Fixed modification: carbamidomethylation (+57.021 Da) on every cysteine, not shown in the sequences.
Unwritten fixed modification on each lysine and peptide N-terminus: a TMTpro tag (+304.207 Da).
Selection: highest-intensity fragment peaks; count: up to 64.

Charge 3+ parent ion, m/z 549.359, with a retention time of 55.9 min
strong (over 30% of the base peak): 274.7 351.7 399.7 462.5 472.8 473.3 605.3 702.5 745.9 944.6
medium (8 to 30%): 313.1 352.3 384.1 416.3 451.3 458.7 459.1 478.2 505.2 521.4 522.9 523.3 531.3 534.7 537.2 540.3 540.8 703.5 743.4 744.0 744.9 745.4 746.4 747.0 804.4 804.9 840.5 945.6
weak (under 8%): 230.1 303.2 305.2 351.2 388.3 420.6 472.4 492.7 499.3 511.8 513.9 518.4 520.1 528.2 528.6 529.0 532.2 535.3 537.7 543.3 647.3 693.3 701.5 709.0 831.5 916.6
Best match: RVVTAIPGPK, 99%
PTMs: only the fixed ones; Precursor neutral mass: 1645.055 Da
Peak identities: 472.8 (b6^2) | 351.7 (y4^2) | 944.6 (b6) | 702.5 (y4) | 274.7 (y2^2) | 605.3 (y3) | 451.3 (y1) | 945.6 (b6 isotope) | 521.4 (b7^2) | 531.3 (y2-NH3) | 416.3 (b5^2) | 703.5 (y4 isotope) | 532.2 (y2-NH3 isotope) | 831.5 (b5) | 303.2 (y3^2)

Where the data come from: Material from Streptomyces formicae was analysed. The sample: material: whole-cell biomass; medium: SFM agar; time: 5 days growth. The sample was digested using trypsin. Acquisition details: instrument Orbitrap Eclipse, fragmentation CID. Fragments were measured at unit resolution, so match them within 0.5 m/z.